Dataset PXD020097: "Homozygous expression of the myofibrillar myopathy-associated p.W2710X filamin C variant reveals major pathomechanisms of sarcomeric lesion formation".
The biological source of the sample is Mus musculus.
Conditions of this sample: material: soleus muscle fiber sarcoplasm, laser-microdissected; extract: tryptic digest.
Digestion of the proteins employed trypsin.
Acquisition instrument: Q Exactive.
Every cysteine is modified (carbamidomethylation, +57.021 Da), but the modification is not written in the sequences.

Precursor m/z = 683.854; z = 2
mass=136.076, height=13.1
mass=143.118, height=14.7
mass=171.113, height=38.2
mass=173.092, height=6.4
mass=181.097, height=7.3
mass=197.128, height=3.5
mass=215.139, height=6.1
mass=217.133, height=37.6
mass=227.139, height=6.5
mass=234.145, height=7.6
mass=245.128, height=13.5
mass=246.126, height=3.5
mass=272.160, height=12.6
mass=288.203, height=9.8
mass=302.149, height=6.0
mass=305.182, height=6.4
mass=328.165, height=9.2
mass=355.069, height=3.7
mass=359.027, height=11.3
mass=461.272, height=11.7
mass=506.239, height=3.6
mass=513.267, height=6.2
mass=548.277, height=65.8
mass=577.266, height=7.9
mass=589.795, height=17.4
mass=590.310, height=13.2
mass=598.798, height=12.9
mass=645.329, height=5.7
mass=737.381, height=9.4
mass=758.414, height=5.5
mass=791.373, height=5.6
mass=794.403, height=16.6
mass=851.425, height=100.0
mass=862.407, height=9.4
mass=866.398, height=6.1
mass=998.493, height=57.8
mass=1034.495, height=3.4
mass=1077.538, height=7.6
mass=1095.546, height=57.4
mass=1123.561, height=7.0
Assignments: 234.145 -> y2, 305.182 -> y3, 461.272 -> y4, 590.310 -> y5, 737.381 -> y6, 794.403 -> y7, 851.425 -> y8, 998.493 -> y9, 1095.546 -> y10, 548.277 -> y10^2, 598.798 -> y11^2, 171.113 -> b2, 272.160 -> b3, 1077.538 -> y10-H2O, 589.795 -> y11-H2O^2, 143.118 -> a2, 173.092 -> int(AT), 217.133 -> int(PF-CO), 245.128 -> int(PF), 302.149 -> int(PFG), 506.239 -> int(PFGGF)
Call: VATPFGGFEK(+27.99)ASK
How sure: 90%
Chemical formula: C63H95N15O19 | Bonds covered: 10 of 12 | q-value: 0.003 | Order not fixed by the main ion series: V1-A2, S12-K13